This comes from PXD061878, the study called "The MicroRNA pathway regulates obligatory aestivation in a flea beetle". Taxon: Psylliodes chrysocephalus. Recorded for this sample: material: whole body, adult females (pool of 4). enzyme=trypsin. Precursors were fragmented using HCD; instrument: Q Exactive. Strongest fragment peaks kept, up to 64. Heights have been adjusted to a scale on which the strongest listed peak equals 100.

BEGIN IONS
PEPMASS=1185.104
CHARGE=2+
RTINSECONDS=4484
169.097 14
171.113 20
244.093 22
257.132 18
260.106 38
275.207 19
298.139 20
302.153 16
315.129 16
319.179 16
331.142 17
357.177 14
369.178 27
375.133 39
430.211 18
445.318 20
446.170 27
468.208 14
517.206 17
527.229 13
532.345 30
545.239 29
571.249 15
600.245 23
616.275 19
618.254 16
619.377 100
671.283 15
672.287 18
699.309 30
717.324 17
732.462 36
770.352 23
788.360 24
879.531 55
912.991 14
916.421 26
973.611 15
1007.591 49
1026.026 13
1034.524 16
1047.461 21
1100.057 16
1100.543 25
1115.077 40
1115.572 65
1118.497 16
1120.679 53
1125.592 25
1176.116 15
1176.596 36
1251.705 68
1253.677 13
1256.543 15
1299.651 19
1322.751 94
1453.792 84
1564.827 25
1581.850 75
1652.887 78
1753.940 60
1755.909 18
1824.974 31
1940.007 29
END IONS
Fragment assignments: y2+ (275.21); y4+ (445.32); y5+ (532.35); y6+ (619.38); y7+ (732.46); y8+ (879.53); y9+ (1007.59); y10+ (1120.68); y11+ (1251.71); y12+ (1322.75); y13+ (1453.79); y14+ (1581.85); y15+ (1652.89); y16+ (1753.94); y17+ (1824.97); y17++ (912.99); y18+ (1940.01); y19++ (1034.52); y20++ (1100.06); b2+ (171.11); b3+ (302.15); b4+ (430.21); b5+ (545.24); b6+ (616.28); b7+ (717.32); b8+ (788.36); b9+ (916.42); b10+ (1047.46); b11+ (1118.50); y14-NH3+ (1564.83); y19-NH3++ (1026.03); b5-H2O+ (527.23); b7-H2O+ (699.31); b8-H2O+ (770.35); prec-NH3++ (1176.60); QD internal (244.09); MQ internal (260.11); QDA internal (315.13); AMQ internal (331.14); MQD internal (375.13); AMQD internal (446.17)
Rank 1: VAMQDATAQMAMLQFISSGLKK (99%)
Modifications: none | Chemical formula: C102H173N27O31S3 | Calculated mass: 2368.1953 Da | Bond coverage: 18 of 21 | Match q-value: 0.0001 | Order not shown by the fragments: V1-A2, G19-L20